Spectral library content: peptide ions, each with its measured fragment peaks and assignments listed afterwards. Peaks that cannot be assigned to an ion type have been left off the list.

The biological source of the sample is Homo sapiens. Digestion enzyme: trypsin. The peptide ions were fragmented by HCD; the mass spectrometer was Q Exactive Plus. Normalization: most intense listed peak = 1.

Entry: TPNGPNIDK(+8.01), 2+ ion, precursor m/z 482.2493
137.117; 0.421 "y1-H2O+"
155.128; 0.555 "y1+"
171.113; 0.485 "a2+"
199.108; 0.334 "b2+"
423.216; 0.373 "y8-NH3++"
431.728; 1.000 "y8++"
651.355; 0.726 "y6+"
765.398; 0.904 "y7+"
862.446; 0.416 "y8+"
Estimated probability: 0.90

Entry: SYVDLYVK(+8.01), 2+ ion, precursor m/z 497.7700
136.076; 0.283 "immonium Y"
137.117; 0.050 "y1-H2O+"
155.128; 0.095 "y1+"
223.108; 1.000 "a2+"
251.103; 0.142 "b2+"
254.195; 0.118 "y2+"
328.186; 0.133 "int. VDL"
417.259; 0.072 "y3+"
491.254; 0.107 "int. YVDL"
530.342; 0.088 "y4+"
645.372; 0.137 "y5+"
744.439; 0.252 "y6+"
Estimated probability: 0.99

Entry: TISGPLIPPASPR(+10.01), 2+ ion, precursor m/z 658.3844
183.150; 0.049 "int. PL-CO"
185.093; 0.032 "int. SP"
187.144; 0.512 "a2+"
201.125; 0.062 "int. IS"
211.145; 0.081 "int. PL"
215.140; 0.130 "b2+"
242.115; 0.061 "int. SGP"
268.169; 0.035 "int. GPL"
317.683; 0.065 "y6++"
324.229; 0.036 "int. PLI"
355.199; 0.095 "int. ISGP"
537.309; 0.031 "y5+"
551.320; 0.073 "y11++"
634.356; 1.000 "y6+"
747.445; 0.099 "y7+"
957.575; 0.122 "y9+"
1014.599; 0.088 "y10+"
1101.633; 0.312 "y11+"
Estimated probability: 0.99

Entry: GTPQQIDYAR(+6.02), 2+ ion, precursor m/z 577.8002
131.082; 0.161 "a2+"
136.076; 0.115 "immonium Y"
159.077; 0.131 "b2+"
181.139; 0.237 "y1+"
198.124; 0.151 "int. PQ-CO"
226.119; 0.601 "int. PQ"
235.151; 0.033 "y2-NH3+"
238.119; 0.073 "b3-H2O+"
252.177; 0.078 "y2+"
354.177; 0.202 "int. PQQ"
415.240; 0.353 "y3+"
441.233; 0.185 "y7-H2O++"
441.729; 0.082 "y7-NH3++"
450.242; 0.044 "y7++"
467.262; 0.031 "int. PQQI"
490.252; 0.310 "y8-NH3++"
498.764; 0.724 "y8++"
530.267; 0.311 "y4+"
568.790; 0.089 "parent-H2O++"
582.292; 0.045 "int. PQQID"
643.351; 0.463 "y5+"
753.396; 0.063 "y6-H2O+"
754.389; 0.095 "y6-NH3+"
771.409; 1.000 "y6+"
881.454; 0.055 "y7-H2O+"
882.440; 0.231 "y7-NH3+"
899.470; 0.463 "y7+"
996.521; 0.366 "y8+"
Estimated probability: 0.99

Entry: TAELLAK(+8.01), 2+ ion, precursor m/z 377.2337
84.044; 0.142 "immonium E-H2O"
86.096; 0.139 "immonium L/I"
102.055; 0.051 "immonium E"
137.117; 0.115 "y1-H2O+"
145.097; 1.000 "a2+"
155.082; 0.049 "b2-H2O+"
155.127; 0.163 "y1+"
173.092; 0.417 "b2+"
199.181; 0.020 "int. LL-CO"
201.087; 0.068 "int. AE"
208.155; 0.044 "y2-H2O+"
215.139; 0.052 "int. EL-CO"
226.164; 0.336 "y2+"
227.175; 0.030 "int. LL"
243.134; 0.143 "int. EL"
284.124; 0.018 "b3-H2O+"
302.135; 0.062 "b3+"
314.172; 0.120 "int. AEL"
338.208; 0.059 "int. ELL-H2O"
339.249; 0.175 "y3+"
356.218; 0.095 "int. ELL"
427.257; 0.060 "int. AELL"
452.333; 0.157 "y4+"
563.365; 0.115 "y5-H2O+"
581.376; 0.443 "y5+"
652.412; 0.296 "y6+"
Estimated probability: 0.99